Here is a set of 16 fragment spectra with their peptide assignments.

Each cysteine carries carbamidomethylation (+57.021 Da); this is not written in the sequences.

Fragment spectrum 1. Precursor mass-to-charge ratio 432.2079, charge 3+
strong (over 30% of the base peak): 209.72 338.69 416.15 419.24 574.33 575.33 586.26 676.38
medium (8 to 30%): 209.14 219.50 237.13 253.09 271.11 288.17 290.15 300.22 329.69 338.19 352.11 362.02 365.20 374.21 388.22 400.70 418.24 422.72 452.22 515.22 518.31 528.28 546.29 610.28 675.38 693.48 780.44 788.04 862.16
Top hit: YDHVAVGTGTM[Oxidation]K
Conf.: good
Share of listed intensity explained: 18%
Assignments:
m/z 416.15: b(3)
m/z 586.26: b(5)
m/z 515.22: b(4)
m/z 452.22: y(4)
m/z 546.29: y(6)-CH4SO
m/z 610.28: y(6)

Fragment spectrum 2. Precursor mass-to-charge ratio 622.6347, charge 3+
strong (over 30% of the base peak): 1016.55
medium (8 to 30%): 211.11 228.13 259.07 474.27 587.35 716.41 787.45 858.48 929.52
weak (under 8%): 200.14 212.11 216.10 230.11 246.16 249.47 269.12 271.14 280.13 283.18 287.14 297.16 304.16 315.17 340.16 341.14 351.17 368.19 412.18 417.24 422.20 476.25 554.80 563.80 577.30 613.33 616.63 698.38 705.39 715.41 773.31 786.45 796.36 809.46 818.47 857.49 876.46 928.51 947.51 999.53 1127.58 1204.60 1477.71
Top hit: QM[Oxidation]LDSAEQEIKTTEAR
Conf.: firm
Share of listed intensity explained: 20%
Assignments:
m/z 929.52: y(8)-H2O
m/z 474.27: y(8)^2+
m/z 259.07: b(2)-NH3
m/z 705.39: y(6)
m/z 577.30: y(5)
m/z 246.16: y(2)
m/z 1477.71: y(13)
m/z 947.51: y(8)
m/z 818.47: y(7)
m/z 230.11: y(4)-NH3^2+
m/z 616.63: parent-H2O^3+
m/z 1204.60: y(10)
m/z 476.25: y(4)
m/z 773.31: b(7)-H2O

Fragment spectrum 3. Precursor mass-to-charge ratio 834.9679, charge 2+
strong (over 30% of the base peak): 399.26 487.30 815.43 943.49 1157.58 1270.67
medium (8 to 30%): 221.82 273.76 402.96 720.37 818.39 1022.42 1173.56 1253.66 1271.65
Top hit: SVIVLDVGANVDSRPK
Conf.: good
Share of listed intensity explained: 66%
Assignments:
m/z 943.49: y(9)
m/z 1270.67: y(12)
m/z 1157.58: y(11)
m/z 399.26: b(4)
m/z 487.30: y(4)
m/z 815.43: y(7)
m/z 1253.66: y(12)-NH3

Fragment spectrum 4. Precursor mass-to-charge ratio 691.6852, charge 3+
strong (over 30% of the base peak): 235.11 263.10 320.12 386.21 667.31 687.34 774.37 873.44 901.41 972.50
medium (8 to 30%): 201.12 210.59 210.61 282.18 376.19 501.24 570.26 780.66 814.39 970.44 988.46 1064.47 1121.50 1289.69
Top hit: VTVTQEDNTIVVSPVDNSR
Conf.: good
Share of listed intensity explained: 34%
Assignments:
m/z 687.34: y(6)
m/z 873.44: y(8)
m/z 972.50: y(9)
m/z 774.37: y(7)
m/z 970.44: b(9)-H2O
m/z 201.12: b(2)
m/z 988.46: b(9)
m/z 376.19: y(3)
m/z 282.18: b(3)-H2O

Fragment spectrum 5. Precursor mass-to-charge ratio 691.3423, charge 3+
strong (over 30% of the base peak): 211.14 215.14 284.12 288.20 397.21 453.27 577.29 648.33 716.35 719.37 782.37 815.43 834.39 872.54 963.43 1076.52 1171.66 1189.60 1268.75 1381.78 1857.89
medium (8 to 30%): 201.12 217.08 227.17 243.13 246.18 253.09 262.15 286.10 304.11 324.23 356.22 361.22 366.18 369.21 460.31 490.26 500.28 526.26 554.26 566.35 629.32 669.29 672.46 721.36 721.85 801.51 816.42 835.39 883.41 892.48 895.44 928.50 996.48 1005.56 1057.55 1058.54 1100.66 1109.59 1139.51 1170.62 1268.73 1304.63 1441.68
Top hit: TLSSEIHDILEDAASEVSR
Conf.: firm
Share of listed intensity explained: 42%
Assignments:
m/z 577.29: y(5)
m/z 648.33: y(6)
m/z 215.14: b(2)
m/z 963.43: y(9)
m/z 719.37: y(7)
m/z 1076.52: y(10)
m/z 1857.89: y(17)
m/z 834.39: y(8)
m/z 1189.60: y(11)
m/z 1304.63: y(12)
m/z 361.22: y(3)
m/z 996.48: b(9)
m/z 1441.68: y(13)
m/z 721.36: y(13)^2+
m/z 490.26: y(4)
m/z 356.22: internal ILE
m/z 262.15: y(2)
m/z 304.11: internal SSE
m/z 883.41: b(8)
m/z 1109.59: b(10)
m/z 286.10: internal SSE-H2O
m/z 366.18: internal IHD

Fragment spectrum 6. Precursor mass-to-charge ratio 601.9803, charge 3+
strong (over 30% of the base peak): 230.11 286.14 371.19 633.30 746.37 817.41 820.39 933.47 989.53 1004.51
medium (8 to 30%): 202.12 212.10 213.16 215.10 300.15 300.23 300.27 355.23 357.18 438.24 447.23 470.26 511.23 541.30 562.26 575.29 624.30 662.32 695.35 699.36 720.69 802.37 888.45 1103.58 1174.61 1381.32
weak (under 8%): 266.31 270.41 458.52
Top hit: M[Oxidation]KTPLTEAVALADSQGR
Conf.: good
Share of listed intensity explained: 17%
Assignments:
m/z 633.30: y(6)
m/z 746.37: y(7)
m/z 817.41: b(7)
m/z 447.23: y(4)
m/z 562.26: y(5)
m/z 888.45: b(8)

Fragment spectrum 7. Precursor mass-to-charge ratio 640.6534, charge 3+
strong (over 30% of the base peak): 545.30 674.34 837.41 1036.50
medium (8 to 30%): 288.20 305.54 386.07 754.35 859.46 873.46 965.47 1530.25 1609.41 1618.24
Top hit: QQKAEDLAAQYEQELR
Conf.: good
Share of listed intensity explained: 63%
Assignments:
m/z 837.41: y(6)
m/z 674.34: y(5)
m/z 1036.50: y(8)
m/z 545.30: y(4)
m/z 965.47: y(7)
m/z 288.20: y(2)

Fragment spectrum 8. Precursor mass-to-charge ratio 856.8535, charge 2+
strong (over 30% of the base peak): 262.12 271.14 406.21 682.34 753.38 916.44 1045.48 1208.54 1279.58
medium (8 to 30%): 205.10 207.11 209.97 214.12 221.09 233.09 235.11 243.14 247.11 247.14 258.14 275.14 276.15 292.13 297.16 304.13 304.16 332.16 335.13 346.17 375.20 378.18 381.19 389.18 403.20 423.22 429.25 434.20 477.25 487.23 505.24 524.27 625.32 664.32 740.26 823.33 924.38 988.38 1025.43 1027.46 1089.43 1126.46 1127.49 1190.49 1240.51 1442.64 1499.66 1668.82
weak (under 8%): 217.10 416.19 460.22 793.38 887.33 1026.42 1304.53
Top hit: FGGFNTTTFCM[Oxidation]EER
Conf.: good
Share of listed intensity explained: 14%
Assignments:
m/z 262.12: b(3)
m/z 205.10: b(2)
m/z 1025.43: y(8)-CH4SO
m/z 1190.49: y(9)
m/z 924.38: y(7)-CH4SO
m/z 1089.43: y(8)
m/z 988.38: y(7)
m/z 304.16: y(2)
m/z 740.26: y(5)
m/z 823.33: y(6)-CH4SO
m/z 887.33: y(6)
m/z 1304.53: y(10)

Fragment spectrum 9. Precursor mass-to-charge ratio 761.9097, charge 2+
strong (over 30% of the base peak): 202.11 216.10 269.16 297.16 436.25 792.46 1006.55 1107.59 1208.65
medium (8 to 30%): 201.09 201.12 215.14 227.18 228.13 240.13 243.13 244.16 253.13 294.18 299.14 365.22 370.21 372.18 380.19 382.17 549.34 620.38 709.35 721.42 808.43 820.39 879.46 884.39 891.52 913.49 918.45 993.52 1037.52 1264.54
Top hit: GGTVTTDVATAIAAFK
Conf.: firm
Share of listed intensity explained: 53%
Assignments:
m/z 1208.65: y(12)
m/z 216.10: b(3)
m/z 792.46: y(8)
m/z 1107.59: y(11)
m/z 297.16: b(4)-H2O
m/z 1006.55: y(10)
m/z 436.25: y(4)
m/z 721.42: y(7)
m/z 201.12: internal TV
m/z 891.52: y(9)
m/z 294.18: y(2)
m/z 365.22: y(3)
m/z 549.34: y(5)
m/z 620.38: y(6)

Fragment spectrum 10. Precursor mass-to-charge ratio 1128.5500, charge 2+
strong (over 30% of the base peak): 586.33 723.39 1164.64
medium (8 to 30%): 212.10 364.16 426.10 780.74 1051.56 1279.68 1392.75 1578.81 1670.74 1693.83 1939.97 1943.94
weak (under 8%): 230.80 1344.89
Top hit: NPTSYDGELDLSQLHPNTVR
Conf.: firm
Share of listed intensity explained: 84%
Assignments:
m/z 586.33: y(5)
m/z 1164.64: y(10)
m/z 723.39: y(6)
m/z 1051.56: y(9)
m/z 212.10: b(2)
m/z 1392.75: y(12)
m/z 1693.83: y(15)
m/z 1578.81: y(14)
m/z 1279.68: y(11)
m/z 1670.74: b(15)
m/z 1943.94: y(17)

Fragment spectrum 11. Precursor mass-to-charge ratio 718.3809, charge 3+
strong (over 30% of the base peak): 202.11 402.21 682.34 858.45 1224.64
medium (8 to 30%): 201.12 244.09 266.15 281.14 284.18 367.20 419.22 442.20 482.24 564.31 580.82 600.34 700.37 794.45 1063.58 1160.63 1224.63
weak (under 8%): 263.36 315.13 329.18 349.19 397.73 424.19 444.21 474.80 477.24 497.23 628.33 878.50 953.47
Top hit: TVQDAISTLPPATPPSAM[Oxidation]ALR
Conf.: good
Share of listed intensity explained: 36%
Assignments:
m/z 858.45: y(8)
m/z 1224.64: y(12)
m/z 794.45: y(8)-CH4SO
m/z 367.20: internal PPAT
m/z 600.34: a(6)
m/z 266.15: internal PPA
m/z 201.12: b(2)
m/z 1063.58: y(11)-CH4SO
m/z 315.13: internal QDA
m/z 444.21: b(4)
m/z 628.33: b(6)
m/z 329.18: b(3)

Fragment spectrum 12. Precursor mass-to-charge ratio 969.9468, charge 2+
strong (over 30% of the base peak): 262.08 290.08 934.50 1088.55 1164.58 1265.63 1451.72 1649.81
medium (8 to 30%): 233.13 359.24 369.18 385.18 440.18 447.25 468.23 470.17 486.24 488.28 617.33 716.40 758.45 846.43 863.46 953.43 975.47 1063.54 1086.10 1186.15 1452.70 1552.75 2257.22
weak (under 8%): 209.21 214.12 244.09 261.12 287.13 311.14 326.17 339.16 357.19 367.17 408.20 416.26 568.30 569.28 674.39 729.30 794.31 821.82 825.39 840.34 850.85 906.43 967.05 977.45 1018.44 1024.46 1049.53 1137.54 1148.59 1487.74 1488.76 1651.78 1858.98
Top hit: CEPTWTTEAFVEEAIR
Conf.: firm
Share of listed intensity explained: 58%
Assignments:
m/z 1265.63: y(11)
m/z 1164.58: y(10)
m/z 1649.81: y(14)
m/z 290.08: b(2)
m/z 934.50: y(8)
m/z 1451.72: y(12)
m/z 262.08: a(2)
m/z 1063.54: y(9)
m/z 863.46: y(7)
m/z 846.43: y(7)-NH3
m/z 1552.75: y(13)
m/z 617.33: y(5)
m/z 716.40: y(6)
m/z 385.18: internal PTW
m/z 470.17: b(4)-H2O
m/z 488.28: y(4)
m/z 359.24: y(3)
m/z 367.17: internal PTW-H2O

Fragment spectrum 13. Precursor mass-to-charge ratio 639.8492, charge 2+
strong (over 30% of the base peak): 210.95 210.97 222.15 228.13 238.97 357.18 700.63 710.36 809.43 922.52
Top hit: LNEIVGNHGIGR
Conf.: good
Share of listed intensity explained: 53%
Assignments:
m/z 809.43: y(8)
m/z 710.36: y(7)
m/z 228.13: b(2)
m/z 357.18: b(3)
m/z 922.52: y(9)

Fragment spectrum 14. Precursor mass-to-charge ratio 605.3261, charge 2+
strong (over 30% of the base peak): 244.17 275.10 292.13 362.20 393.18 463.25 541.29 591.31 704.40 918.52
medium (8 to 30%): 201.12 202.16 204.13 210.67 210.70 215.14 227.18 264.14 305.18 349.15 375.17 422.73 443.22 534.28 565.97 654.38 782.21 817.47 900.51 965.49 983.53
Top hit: YQTLLGATGTGK
Conf.: firm
Share of listed intensity explained: 69%
Assignments:
m/z 591.31: y(7)
m/z 918.52: y(10)
m/z 292.13: b(2)
m/z 704.40: y(8)
m/z 463.25: y(5)
m/z 393.18: b(3)
m/z 275.10: b(2)-NH3
m/z 362.20: y(4)
m/z 375.17: b(3)-H2O
m/z 204.13: y(2)
m/z 817.47: y(9)
m/z 305.18: y(3)
m/z 264.14: a(2)
m/z 227.18: internal LL
m/z 900.51: y(10)-H2O
m/z 534.28: y(6)
m/z 215.14: internal TL

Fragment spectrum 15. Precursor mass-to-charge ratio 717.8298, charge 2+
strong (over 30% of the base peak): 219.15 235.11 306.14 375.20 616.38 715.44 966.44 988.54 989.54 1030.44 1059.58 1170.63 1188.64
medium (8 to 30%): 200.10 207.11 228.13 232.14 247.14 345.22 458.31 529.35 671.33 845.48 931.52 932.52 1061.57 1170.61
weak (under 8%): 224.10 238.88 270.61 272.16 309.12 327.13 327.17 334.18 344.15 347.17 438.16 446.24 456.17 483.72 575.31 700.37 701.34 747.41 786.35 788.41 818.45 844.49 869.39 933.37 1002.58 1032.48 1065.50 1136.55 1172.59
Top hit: AYAVPM[Oxidation]DFYWR
Conf.: firm
Share of listed intensity explained: 30%
Assignments:
m/z 966.44: y(7)-CH4SO
m/z 235.11: b(2)
m/z 306.14: b(3)
m/z 1030.44: y(7)
m/z 207.11: a(2)
m/z 671.33: y(4)
m/z 1136.55: y(9)-CH4SO
m/z 786.35: y(5)
m/z 869.39: y(6)-CH4SO
m/z 334.18: internal YAV

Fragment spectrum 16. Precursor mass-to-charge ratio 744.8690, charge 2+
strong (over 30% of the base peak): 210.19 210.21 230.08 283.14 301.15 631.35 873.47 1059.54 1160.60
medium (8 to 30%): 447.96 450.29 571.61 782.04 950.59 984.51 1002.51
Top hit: GDGVTGEEITQNLR
Conf.: good
Share of listed intensity explained: 58%
Assignments:
m/z 1160.60: y(10)
m/z 1059.54: y(9)
m/z 631.35: y(5)
m/z 873.47: y(7)
m/z 230.08: b(3)
m/z 1002.51: y(8)
m/z 984.51: y(8)-H2O

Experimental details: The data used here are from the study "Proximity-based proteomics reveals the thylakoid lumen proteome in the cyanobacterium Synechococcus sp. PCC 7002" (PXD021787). Species listed for the study: Synechococcus sp. and Picosynechococcus sp. PCC 7002. APEX2 proximity labelling was used to map the thylakoid lumen proteome of the cyanobacterium Synechococcus sp. PCC 7002. Biotinylated proteins from cells expressing lumen-targeted PsbU-APEX2 were compared with those from cells expressing cytoplasmic GFP-APEX2 (two independent samples each) by label-free proteomics. Proteins were digested with trypsin. Recorded on Q Exactive HF-X. The software merged each recognised isotope cluster into one peak at charge 1.